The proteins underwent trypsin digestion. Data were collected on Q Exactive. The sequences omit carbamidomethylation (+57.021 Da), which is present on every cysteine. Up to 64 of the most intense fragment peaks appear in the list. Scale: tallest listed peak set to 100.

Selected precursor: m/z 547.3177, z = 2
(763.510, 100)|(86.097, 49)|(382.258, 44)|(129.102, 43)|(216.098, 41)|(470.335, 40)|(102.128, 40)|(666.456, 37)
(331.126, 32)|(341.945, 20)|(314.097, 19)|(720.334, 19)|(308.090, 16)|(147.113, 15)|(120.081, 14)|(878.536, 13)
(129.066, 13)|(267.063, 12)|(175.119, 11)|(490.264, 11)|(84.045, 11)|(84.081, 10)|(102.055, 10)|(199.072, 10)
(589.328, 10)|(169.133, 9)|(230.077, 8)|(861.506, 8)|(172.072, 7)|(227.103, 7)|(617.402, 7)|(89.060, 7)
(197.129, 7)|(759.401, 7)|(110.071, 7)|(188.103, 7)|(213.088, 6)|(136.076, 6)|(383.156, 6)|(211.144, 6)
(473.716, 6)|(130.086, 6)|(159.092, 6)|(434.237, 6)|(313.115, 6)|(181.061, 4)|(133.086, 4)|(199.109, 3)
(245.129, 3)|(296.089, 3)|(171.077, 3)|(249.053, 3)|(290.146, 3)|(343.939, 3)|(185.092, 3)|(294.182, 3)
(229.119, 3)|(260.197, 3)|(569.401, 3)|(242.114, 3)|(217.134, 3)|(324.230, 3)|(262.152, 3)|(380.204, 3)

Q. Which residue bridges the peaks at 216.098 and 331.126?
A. The spacing of 115.028 matches aspartate (D), whose residue mass is 115.027.

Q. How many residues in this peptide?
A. 10 residues long.

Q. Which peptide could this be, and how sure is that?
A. TNDPPVPLIK
Confidence: 0.99
Next best: none in contention

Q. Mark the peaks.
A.
84.08  imm. K-NH3
86.10  imm. L/I
129.10  y1-H2O
130.09  y1-NH3
147.11  y1
169.13  internal-PV-CO
185.09  internal-DP-CO
188.10  a2
197.13  internal-PV
199.07  b2-NH3
211.14  internal-PL
213.09  internal-DP
216.10  b2
230.08  internal-ND
260.20  y2
294.18  internal-PPV
313.12  b3-H2O
314.10  b3-NH3
324.23  internal-PLI
331.13  b3
382.26  y7++
470.34  y4
569.40  y5
617.40  internal-PPVPLI
666.46  y6
763.51  y7
861.51  y8-NH3
878.54  y8

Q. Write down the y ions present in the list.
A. y1, y2, y4, y5, y6, y7 and y8.

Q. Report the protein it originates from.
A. Protein disulfide-isomerase (8024633, B7P4U1, Ixodes scapularis), residues 64 to 73 (other genes whose proteins hold it: 1).